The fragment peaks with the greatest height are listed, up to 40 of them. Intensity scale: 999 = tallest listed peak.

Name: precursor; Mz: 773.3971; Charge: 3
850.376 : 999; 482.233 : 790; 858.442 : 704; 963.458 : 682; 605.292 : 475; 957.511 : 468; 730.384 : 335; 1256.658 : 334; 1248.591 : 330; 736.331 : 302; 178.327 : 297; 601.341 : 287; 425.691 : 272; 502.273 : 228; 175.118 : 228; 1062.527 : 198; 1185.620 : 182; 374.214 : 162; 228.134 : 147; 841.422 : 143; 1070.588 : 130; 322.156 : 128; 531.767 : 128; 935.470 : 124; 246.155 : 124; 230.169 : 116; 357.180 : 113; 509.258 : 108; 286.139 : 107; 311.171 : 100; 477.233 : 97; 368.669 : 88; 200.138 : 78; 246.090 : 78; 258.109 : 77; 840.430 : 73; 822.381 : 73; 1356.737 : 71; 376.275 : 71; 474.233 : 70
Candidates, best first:
#1 (tmt)-SC(cam)QMNLVADLVQEVQQAR | 99%
Modifications: a TMT 6/10/11-plex tag on the N-terminus and carbamidomethylation on C2; Molecular formula: C93[13C]4H165N28[15N]O32S2; Calculated monoisotopic mass: 2317.1721 Da; Precursor error: -1.2 ppm; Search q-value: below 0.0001; From protein: FAS-associated death domain protein (FADD, Q13158); Residues: 167-184; Neutral mass: 2317.169 Da; Residues whose order the peaks leave open: S1-C2
Interpreted peaks: y1 at 175.12, NL-28 internal at 200.14, NL internal at 228.13, intact tag at 230.17, MN internal at 246.09, y2 at 246.16, QE internal at 258.11, VAD internal at 286.14, y6-17(2+) at 357.18, y3 at 374.21, b2 at 477.23, y4 at 502.27, y5 at 601.34, b3 at 605.29, y6 at 730.38, b4 at 736.33, a5 at 822.38, y7-18 at 840.43, y7-17 at 841.42, b5 at 850.38, y7 at 858.44, a6 at 935.47, y8 at 957.51, b6 at 963.46, b7 at 1062.53, y9 at 1070.59, y10 at 1185.62, b9 at 1248.59, y11 at 1256.66

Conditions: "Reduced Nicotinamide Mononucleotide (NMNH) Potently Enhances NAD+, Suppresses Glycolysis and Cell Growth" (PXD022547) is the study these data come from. Sample from Homo sapiens. Recorded for this sample: material: cultured cells. Proteins were cut into peptides with trypsin. The instrument in this experiment was Orbitrap Fusion Lumos; ions were fragmented by HCD.